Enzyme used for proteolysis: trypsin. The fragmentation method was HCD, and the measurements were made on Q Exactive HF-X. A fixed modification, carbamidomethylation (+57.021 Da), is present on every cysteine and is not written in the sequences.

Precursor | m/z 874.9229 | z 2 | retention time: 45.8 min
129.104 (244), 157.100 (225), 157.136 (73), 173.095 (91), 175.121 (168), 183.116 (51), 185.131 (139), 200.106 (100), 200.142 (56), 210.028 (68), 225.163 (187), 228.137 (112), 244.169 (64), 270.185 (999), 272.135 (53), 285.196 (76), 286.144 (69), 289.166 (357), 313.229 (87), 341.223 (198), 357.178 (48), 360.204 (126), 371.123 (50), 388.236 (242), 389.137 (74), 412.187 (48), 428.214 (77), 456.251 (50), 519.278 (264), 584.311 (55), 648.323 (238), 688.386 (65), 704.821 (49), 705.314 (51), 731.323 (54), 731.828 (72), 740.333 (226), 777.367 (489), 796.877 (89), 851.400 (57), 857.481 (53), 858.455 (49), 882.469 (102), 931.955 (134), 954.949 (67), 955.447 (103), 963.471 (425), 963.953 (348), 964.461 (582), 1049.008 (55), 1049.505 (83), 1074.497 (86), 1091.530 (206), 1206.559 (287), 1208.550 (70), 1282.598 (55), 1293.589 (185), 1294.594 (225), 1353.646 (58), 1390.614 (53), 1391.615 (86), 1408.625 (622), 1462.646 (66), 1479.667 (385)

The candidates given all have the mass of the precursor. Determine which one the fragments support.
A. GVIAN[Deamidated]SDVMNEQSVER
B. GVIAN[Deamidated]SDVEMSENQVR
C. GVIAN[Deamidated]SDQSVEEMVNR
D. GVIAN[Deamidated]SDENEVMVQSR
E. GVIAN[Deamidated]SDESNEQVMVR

The answer is C, GVIAN[Deamidated]SDQSVEEMVNR.

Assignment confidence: high
Fragment matches: {"129.104": "a(2)", "157.100": "b(2)", "157.136": "internal-IA-CO", "175.121": "y(1)", "185.131": "internal-IA", "270.185": "b(3)", "289.166": "y(2)", "313.229": "a(4)", "341.223": "b(4)", "388.236": "y(3)", "389.137": "internal-AN[Deamidated]SD", "456.251": "b(5)", "519.278": "y(4)", "648.323": "y(5)", "704.821": "y(12)²⁺", "731.323": "y(13)-H2O²⁺", "731.828": "y(13)-H2O²⁺ isotope", "740.333": "y(13)²⁺", "777.367": "y(6)", "796.877": "y(14)²⁺", "955.447": "b(10)-NH3", "963.471": "y(8)", "1074.497": "y(9)-NH3", "1091.530": "y(9)", "1206.559": "y(10)", "1293.589": "y(11)", "1294.594": "y(11) isotope", "1390.614": "y(12)-H2O", "1391.615": "y(12)-H2O isotope", "1408.625": "y(12)", "1479.667": "y(13)"}